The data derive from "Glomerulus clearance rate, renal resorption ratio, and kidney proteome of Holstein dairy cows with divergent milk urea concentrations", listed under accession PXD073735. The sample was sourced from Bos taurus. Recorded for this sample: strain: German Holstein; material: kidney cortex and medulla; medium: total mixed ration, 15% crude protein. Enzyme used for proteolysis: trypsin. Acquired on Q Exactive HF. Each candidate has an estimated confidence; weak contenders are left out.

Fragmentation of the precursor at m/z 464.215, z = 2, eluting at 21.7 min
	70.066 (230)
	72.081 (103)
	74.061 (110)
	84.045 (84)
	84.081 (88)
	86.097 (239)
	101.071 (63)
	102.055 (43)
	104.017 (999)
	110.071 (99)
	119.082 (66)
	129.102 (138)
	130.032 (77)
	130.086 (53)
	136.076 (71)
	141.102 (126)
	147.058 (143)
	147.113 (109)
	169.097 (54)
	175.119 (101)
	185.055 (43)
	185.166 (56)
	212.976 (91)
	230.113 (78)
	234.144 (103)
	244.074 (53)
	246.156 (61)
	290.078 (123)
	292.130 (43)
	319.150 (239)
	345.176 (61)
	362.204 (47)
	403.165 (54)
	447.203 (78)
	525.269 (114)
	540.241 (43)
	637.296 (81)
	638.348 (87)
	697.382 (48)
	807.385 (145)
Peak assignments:
* 84.045 = imm. Q-17
* 84.081 = imm. K-17
* 86.097 = imm. L/I
* 101.071 = imm. Q
* 129.102 = y1-18
* 130.086 = y1-17
* 136.076 = imm. Y
* 147.058 = a1
* 147.113 = y1
* 234.144 = y2
* 290.078 = b2
* 345.176 = y3-17
* 362.204 = y3
* 403.165 = b3
* 525.269 = y4
* 638.348 = y5
Match: C(+71.04)DIYQSK [0.99]
Modified residues: propionamide on C1; Molecular formula: C39H62N10O14S; Explained intensity: 34%; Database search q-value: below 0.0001; Source protein: Angiotensin-converting enzyme (ACE, P12820); Protein's organism: Bos taurus